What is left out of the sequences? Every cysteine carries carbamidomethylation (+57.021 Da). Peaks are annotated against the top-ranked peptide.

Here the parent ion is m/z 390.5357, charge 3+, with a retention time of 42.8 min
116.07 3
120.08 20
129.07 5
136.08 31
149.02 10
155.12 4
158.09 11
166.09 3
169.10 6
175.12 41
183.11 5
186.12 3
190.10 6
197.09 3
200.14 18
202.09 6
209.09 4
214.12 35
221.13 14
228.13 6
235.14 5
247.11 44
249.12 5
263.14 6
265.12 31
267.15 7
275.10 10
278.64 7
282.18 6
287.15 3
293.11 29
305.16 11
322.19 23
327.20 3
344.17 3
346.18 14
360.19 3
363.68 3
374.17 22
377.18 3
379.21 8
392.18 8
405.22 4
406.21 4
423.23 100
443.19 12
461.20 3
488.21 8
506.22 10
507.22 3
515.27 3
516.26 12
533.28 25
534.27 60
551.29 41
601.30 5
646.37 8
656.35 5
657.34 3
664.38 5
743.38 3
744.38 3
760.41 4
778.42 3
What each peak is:
  175.12 y1
  322.19 y2
  423.23 y3
  551.29 y4
  664.38 y5
  778.42 y6
  293.11 b2
  392.18 b3
  506.22 b4
  158.09 y1-NH3
  305.16 y2-NH3
  405.22 y3-H2O
  406.21 y3-NH3
  533.28 y4-H2O
  534.27 y4-NH3
  267.15 y4-H2O^2
  646.37 y5-H2O
  760.41 y6-H2O
  275.10 b2-H2O
  374.17 b3-H2O
  488.21 b4-H2O
  601.30 b5-H2O
  265.12 a2
  186.12 internal-VN-CO
  200.14 internal-NI-CO
  214.12 internal-VN
  221.13 internal-TF-CO
  228.13 internal-NI
  235.14 internal-YV-CO
  249.12 internal-TF
  263.14 internal-YV
  327.20 internal-VNI
  377.18 internal-YVN
  120.08 Imm-F
  136.08 Imm-Y
Putative peptide: EYVNIQTFR
Confidence: confident
Modified residues: none
Calculated monoisotopic mass: 1168.5877 Da
Error: -2.1 ppm
Backbone bonds with an ion: 7 of 8
From protein: Inositol polyphosphate 5-phosphatase OCRL (OCRL, Q01968)
Species: Homo sapiens
Observed mass: 1168.585 Da

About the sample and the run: In terms of species, the sample is from Homo sapiens. Digestion protease: trypsin. The fragmentation method was HCD.